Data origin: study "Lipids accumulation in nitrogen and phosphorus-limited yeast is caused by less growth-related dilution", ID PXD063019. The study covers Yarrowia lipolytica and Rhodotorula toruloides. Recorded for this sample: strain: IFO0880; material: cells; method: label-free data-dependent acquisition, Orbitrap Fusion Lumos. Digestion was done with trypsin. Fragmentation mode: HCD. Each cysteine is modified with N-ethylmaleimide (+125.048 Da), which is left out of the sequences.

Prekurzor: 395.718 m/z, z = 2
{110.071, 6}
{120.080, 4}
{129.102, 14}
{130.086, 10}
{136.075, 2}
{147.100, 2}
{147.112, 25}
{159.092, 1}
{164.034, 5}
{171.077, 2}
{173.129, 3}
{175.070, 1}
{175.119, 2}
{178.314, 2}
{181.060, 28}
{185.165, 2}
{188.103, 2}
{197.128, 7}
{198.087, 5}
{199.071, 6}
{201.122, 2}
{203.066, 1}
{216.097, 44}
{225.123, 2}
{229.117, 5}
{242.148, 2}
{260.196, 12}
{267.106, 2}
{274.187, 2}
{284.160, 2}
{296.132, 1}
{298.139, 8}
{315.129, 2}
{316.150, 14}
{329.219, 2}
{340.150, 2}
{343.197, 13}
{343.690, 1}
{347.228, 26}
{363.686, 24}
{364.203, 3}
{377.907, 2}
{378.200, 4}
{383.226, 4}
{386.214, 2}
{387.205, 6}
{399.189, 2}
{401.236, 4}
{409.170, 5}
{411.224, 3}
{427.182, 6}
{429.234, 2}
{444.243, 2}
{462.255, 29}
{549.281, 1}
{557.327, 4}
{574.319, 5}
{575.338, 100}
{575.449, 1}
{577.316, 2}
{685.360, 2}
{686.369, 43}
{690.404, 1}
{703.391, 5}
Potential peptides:
* SQLDSLK (prob. 99%)
Modified residues: none
Formula: C33H59N9O13
Share of listed intensity explained: 73%
Bonds covered: 6 of 6
Stretches of unproven order: none
Explained peaks: 147.112 -> y1, 260.196 -> y2, 347.228 -> y3, 462.255 -> y4, 575.338 -> y5, 703.391 -> y6, 216.097 -> b2, 129.102 -> y1-H2O, 130.086 -> y1-NH3, 329.219 -> y3-H2O, 444.243 -> y4-H2O, 557.327 -> y5-H2O, 686.369 -> y6-NH3, 343.197 -> y6-H2O²⁺, 343.690 -> y6-NH3²⁺, 198.087 -> b2-H2O, 199.071 -> b2-NH3, 427.182 -> b4-NH3, 188.103 -> a2, 387.205 -> precursor-NH3²⁺, 173.129 -> SL-CO internal, 175.070 -> DS-CO internal, 201.122 -> SL internal, 203.066 -> DS internal, 229.117 -> LD internal, 242.148 -> QL internal, 298.139 -> LDS-H2O internal, 316.150 -> LDS internal, 429.234 -> LDSL internal